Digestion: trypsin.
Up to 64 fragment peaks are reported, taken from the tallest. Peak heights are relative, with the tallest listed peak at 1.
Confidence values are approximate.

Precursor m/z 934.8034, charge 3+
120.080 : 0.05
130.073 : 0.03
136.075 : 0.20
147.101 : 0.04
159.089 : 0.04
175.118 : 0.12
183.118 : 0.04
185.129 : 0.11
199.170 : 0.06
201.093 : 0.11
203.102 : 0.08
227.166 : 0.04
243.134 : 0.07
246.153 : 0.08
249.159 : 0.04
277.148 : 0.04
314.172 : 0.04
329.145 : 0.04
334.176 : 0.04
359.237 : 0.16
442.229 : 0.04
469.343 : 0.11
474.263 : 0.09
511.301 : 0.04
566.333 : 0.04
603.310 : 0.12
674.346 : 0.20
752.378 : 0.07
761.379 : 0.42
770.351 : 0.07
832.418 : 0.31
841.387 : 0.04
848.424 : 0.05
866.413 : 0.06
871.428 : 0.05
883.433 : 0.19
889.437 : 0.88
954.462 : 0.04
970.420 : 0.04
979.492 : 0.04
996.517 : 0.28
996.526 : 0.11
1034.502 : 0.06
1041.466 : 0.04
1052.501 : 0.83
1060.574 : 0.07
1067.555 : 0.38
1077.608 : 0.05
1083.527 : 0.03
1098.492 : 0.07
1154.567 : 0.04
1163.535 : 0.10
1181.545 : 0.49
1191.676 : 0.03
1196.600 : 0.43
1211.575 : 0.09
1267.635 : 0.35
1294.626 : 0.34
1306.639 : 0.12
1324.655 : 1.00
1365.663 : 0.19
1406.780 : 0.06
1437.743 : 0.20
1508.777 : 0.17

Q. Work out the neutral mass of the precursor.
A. Mass (neutral) 2801.388 Da, computed as (m/z − 1.00728) × 3.

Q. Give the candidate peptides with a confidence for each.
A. IIGPNAGEMIAEAGLALEYGASAEDIAR
Reliability: 0.99
Other contenders: n/a

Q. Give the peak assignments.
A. 136.075 = imm. Y, 175.118 = y1, 185.129 = int(IA), 243.134 = int(LE), 246.153 = y2, 314.172 = int(IAE), 329.145 = int(AEAG), 359.237 = y3, 474.263 = y4, 566.333 = b6, 603.310 = y5, 674.346 = y6, 761.379 = y7, 832.418 = y8, 866.413 = b9-NH3, 871.428 = y9-H2O, 883.433 = b9, 889.437 = y9, 979.492 = b10-NH3, 996.517 = b10, 1052.501 = y10, 1067.555 = b11, 1154.567 = y23²⁺, 1163.535 = y11-H2O, 1181.545 = y11, 1196.600 = b12, 1211.575 = y24²⁺, 1267.635 = b13, 1294.626 = y12, 1306.639 = b14-H2O, 1324.655 = b14, 1365.663 = y13, 1437.743 = b15, 1508.777 = b16

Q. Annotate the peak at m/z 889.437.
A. It is y9 at m/z 889.437: the last 9 residues (GASAEDIAR), charge 1+.

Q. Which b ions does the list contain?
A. b6, b9, b10, b11, b12, b13, b14, b15 and b16.